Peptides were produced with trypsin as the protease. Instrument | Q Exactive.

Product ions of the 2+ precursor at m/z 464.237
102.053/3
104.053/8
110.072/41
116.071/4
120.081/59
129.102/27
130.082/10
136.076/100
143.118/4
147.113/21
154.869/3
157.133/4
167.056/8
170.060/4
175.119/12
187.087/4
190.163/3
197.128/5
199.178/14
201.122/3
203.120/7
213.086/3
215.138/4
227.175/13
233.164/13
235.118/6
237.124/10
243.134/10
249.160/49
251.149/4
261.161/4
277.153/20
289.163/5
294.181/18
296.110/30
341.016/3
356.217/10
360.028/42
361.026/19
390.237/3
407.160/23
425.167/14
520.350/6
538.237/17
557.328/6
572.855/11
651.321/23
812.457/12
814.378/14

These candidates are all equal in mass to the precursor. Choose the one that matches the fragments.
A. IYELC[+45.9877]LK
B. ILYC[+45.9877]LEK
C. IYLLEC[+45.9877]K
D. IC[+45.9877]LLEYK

C fits best.

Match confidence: secure
Ion assignments: 129.10 (y1-H2O), 136.08 (imm. Y), 147.11 (y1), 249.16 (a2), 277.15 (b2), 296.11 (y2), 356.22 (int. LLE), 390.24 (b3), 538.24 (y4), 651.32 (y5), 814.38 (y6)